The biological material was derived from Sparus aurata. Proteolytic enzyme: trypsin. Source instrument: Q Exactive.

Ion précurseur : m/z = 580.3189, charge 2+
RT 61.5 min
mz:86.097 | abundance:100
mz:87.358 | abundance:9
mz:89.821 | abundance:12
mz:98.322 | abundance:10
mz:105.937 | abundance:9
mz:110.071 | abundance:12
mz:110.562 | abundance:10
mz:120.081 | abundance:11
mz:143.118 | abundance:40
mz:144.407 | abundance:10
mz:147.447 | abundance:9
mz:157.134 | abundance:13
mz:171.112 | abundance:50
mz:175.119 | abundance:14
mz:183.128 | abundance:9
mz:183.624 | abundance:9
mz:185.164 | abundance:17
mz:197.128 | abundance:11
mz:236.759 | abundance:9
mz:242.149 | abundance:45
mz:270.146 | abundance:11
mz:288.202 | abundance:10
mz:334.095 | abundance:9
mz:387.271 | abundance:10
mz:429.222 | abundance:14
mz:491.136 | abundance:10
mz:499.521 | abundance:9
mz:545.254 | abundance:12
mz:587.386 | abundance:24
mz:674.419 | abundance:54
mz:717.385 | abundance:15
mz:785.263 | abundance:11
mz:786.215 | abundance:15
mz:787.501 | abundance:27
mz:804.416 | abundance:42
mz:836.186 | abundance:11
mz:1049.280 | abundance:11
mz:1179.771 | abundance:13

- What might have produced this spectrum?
  EDGAISTVVIR
P(correct): 99%

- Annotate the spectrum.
  imm L/I at 86.10 | y6 at 674.42 | int. GAI at 242.15 | y7 at 787.50 | y5 at 587.39 | y1 at 175.12 | y3 at 387.27 | y2 at 288.20